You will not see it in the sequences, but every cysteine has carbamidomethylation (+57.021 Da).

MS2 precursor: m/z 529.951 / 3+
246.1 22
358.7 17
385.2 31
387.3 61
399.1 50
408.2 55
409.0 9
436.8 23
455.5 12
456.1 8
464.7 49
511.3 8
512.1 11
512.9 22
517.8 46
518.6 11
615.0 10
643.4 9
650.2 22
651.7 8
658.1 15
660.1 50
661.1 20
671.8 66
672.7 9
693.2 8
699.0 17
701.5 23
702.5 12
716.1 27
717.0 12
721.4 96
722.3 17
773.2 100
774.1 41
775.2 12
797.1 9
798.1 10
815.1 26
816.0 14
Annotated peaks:
| m/z | ion |
|---|---|
| 660.1 | y5+ |
| 773.2 | y6+ |
| 387.3 | y6++ |
| 436.8 | y7++ |
| 643.4 | y11++ |
| 716.1 | b7+ |
| 358.7 | b7++ |
| 815.1 | b8+ |
| 408.2 | b8++ |
| 464.7 | b9++ |
| 615.0 | b11++ |
| 671.8 | b12++ |
| 721.4 | b13++ |
| 512.1 | b5-H2O+ |
| 399.1 | b8-H2O++ |
| 661.1 | y5+ 13C |
| 717.0 | b7+ 13C |
| 774.1 | y6+ 13C |
| 816.0 | b8+ 13C |
Candidate: NSTNIDAVIDWLVK
Certainty: 0.90
Competing matches: none
Modified residues: none | Monoisotopic mass: 1586.8304 Da | Backbone bonds with an ion: 7 of 13 | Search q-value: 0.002 | Observed mass: 1586.831 Da

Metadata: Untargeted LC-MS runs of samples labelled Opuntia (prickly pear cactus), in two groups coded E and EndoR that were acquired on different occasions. Enzyme: trypsin. The method of fragmentation was CID. Low-resolution MS/MS; allow 0.5 m/z on fragment masses.